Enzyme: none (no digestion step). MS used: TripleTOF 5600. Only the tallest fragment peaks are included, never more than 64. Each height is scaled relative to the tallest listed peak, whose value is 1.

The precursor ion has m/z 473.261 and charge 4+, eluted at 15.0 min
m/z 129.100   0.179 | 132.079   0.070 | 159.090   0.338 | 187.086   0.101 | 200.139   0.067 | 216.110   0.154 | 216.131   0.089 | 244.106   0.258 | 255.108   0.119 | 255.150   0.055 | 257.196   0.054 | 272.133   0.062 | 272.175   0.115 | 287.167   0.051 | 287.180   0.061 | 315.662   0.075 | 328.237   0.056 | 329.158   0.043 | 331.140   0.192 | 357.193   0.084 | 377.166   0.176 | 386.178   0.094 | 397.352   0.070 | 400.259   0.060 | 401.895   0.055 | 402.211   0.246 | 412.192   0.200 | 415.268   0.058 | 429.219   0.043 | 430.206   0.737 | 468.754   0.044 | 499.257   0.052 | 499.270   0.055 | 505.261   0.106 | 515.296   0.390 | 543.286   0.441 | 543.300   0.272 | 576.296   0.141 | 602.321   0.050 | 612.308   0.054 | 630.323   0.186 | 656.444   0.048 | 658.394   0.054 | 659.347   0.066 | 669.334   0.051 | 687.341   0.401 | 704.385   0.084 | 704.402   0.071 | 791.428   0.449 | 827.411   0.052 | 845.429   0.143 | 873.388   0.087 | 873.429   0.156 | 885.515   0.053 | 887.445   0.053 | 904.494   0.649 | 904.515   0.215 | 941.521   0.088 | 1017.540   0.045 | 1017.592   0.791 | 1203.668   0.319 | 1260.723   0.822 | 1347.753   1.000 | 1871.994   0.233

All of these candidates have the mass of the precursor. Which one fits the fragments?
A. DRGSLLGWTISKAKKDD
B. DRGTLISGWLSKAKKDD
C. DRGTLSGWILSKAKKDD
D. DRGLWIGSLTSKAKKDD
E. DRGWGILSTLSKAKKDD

Final answer: C, DRGTLSGWILSKAKKDD. Matched b and y fragment ions: 8 for A, 11 for B, 20 for C, 7 for D and 8 for E.

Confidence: confident
Assignments: 377.17 y3, 505.26 y4, 576.30 y5, 704.40 y6, 791.43 y7, 904.52 y8, 1017.59 y9, 1203.67 y10, 602.32 y10(2+), 401.90 y10(3+), 1260.72 y11, 1347.75 y12, 272.13 b2, 329.16 b3, 430.21 b4, 543.29 b5, 630.32 b6, 315.66 b6(2+), 687.34 b7, 873.43 b8, 255.11 b2-NH3, 412.19 b4-H2O, 612.31 b6-H2O, 669.33 b7-H2O, 402.21 a4, 515.30 a5, 659.35 a7, 845.43 a8, 468.75 p-H2O(4+), 200.14 int KA, 216.11 int GW-CO, 216.13 int SK, 244.11 int GW, 257.20 int KK, 287.17 int SKA, 328.24 int KAK, 331.14 int SGW, 357.19 int GWI, 400.26 int LSKA, 415.27 int SKAK, 159.09 imm. W